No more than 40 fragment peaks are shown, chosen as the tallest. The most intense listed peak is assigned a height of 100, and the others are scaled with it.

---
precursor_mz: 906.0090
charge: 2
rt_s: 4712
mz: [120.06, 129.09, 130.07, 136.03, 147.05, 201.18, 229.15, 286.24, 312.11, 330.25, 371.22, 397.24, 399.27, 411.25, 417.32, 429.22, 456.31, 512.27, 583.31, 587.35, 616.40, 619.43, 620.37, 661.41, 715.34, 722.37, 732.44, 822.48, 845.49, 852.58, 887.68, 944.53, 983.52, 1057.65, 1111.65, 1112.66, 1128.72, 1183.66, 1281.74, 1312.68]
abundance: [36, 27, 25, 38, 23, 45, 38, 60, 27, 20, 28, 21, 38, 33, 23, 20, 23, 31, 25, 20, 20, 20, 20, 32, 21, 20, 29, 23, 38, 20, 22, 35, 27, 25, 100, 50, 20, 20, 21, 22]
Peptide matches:
1) ISTDLGLPLDAVNEILK (prob. 0.99)
Modifications: none
Theoretical neutral mass: 1810.0088 Da
Bonds covered: 8 of 16
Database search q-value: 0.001
Source protein: Uncharacterized protein (A0A913XAF6)
Species: Exaiptasia diaphana
Order not shown by the fragments: I1-S2, T3-D4, P8-A11, N13-L16
Assigned peaks: 1111.65: y(10); 1112.66: y(10) 13C; 201.18: b(2); 399.27: b(4)-H2O; 512.27: b(5)-H2O; 129.09: y(1)-H2O; 417.32: b(4); 147.05: y(1); 1281.74: y(12); 715.34: y(6); 616.40: y(5); 587.35: b(6)

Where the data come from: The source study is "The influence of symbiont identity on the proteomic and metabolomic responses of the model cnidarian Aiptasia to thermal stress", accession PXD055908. Source species: Exaiptasia diaphana. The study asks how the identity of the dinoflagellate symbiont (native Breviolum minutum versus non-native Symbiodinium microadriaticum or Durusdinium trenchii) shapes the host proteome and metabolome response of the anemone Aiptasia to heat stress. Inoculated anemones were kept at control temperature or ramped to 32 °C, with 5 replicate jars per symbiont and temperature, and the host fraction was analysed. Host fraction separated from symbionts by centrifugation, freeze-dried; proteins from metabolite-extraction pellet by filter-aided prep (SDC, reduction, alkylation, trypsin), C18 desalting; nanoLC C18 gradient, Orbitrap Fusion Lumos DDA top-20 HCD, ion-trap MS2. Conditions of this sample: material: host tissue fraction (symbionts removed). The digesting enzyme was trypsin. The fragmentation method was HCD, and the measurements were made on Orbitrap Fusion Lumos. Fragments were measured at unit resolution, so match them within 0.5 m/z.